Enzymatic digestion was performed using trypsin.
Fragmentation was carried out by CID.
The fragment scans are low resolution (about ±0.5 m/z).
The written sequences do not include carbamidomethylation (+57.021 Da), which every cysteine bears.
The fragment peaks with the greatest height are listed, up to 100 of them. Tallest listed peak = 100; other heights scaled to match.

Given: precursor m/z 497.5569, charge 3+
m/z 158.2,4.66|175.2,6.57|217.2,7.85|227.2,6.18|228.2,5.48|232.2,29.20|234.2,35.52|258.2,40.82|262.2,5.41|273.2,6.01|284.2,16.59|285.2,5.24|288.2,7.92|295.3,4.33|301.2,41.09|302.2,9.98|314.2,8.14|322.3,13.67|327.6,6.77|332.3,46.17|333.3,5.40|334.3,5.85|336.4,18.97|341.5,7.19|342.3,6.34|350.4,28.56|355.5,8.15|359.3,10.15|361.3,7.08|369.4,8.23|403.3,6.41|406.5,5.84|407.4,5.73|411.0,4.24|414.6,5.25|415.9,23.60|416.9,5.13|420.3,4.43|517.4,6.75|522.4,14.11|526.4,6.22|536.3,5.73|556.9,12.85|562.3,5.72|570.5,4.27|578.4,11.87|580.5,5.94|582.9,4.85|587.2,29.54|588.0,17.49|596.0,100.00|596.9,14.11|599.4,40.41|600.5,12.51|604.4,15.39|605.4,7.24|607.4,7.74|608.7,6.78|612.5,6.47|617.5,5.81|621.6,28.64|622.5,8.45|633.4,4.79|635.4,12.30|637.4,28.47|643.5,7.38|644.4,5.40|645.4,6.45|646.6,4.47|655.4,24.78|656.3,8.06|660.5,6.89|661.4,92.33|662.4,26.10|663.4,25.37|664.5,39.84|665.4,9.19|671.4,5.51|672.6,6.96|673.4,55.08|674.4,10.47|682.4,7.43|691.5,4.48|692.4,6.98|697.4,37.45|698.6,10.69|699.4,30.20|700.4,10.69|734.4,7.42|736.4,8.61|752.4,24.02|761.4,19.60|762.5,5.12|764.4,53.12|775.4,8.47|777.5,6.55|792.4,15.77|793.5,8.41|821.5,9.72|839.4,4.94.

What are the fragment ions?
y3 at 332.3, y5 at 517.4, y6 at 604.4, y7 at 661.4, y8 at 792.4, y10(2+) at 522.4, y11(2+) at 596.0, y12(2+) at 664.5, b2 at 301.2, b4 at 562.3, b5 at 699.4, b5(2+) at 350.4, b6(2+) at 415.9, y3-18 at 314.2, a2 at 273.2, a3 at 420.3, y6 M+1 at 605.4, y7 M+1 at 662.4, b5 M+1 at 700.4, y8 M+1 at 793.5

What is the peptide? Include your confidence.
YHFNHMGSANGQK, secure

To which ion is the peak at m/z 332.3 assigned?
The peak at m/z 332.3 is the ion y3, which here means the last 3 residues (GQK), charge 1+.